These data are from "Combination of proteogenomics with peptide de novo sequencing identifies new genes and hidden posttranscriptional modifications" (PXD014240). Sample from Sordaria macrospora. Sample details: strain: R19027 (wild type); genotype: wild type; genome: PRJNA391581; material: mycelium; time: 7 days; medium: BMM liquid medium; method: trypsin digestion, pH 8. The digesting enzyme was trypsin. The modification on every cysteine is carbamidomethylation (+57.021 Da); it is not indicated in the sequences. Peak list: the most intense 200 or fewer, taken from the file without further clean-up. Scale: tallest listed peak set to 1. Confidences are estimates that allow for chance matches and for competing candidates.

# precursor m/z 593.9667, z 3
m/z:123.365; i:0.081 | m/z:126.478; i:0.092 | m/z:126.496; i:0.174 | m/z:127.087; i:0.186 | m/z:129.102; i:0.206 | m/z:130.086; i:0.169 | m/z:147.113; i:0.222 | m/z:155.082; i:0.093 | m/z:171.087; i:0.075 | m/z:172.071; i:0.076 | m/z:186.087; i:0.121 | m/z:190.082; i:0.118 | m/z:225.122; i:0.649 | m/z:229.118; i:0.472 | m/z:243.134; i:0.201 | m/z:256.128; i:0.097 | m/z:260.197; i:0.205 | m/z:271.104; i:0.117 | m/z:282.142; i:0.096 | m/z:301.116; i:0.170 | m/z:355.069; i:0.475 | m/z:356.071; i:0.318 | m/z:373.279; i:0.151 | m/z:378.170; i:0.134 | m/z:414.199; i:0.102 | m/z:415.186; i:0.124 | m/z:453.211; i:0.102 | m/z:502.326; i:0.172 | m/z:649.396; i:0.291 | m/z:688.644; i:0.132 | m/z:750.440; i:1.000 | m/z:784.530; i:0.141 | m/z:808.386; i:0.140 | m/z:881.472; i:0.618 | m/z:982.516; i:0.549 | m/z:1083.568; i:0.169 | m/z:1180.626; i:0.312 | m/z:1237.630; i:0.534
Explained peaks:
| m/z | ion |
|---|---|
| 127.087 | internal-GP-CO |
| 129.102 | y1-H2O+ |
| 130.086 | y1-NH3+ |
| 147.113 | y1+ |
| 155.082 | internal-GP |
| 186.087 | internal-GQ |
| 225.122 | b2-H2O+ |
| 229.118 | internal-ID |
| 243.134 | b2+ |
| 256.128 | internal-GPT |
| 260.197 | y2+ |
| 301.116 | internal-DGQ |
| 373.279 | y3+ |
| 414.199 | internal-IDGQ |
| 415.186 | b4+ |
| 502.326 | y4+ |
| 649.396 | y5+ |
| 750.440 | y6+ |
| 881.472 | y7+ |
| 982.516 | y8+ |
| 1083.568 | y9+ |
| 1180.626 | y10+ |
| 1237.630 | y11+ |
Ranked matches:
#1 [+42.0106]-SIDGQGPTTMTFELLK (confident, 99%)
Theoretical neutral mass: 1778.8761 Da
Precursor error: +1.2 ppm
Backbone bonds with an ion: 13 of 15
Order not shown by the fragments: S1-I2, D3-G4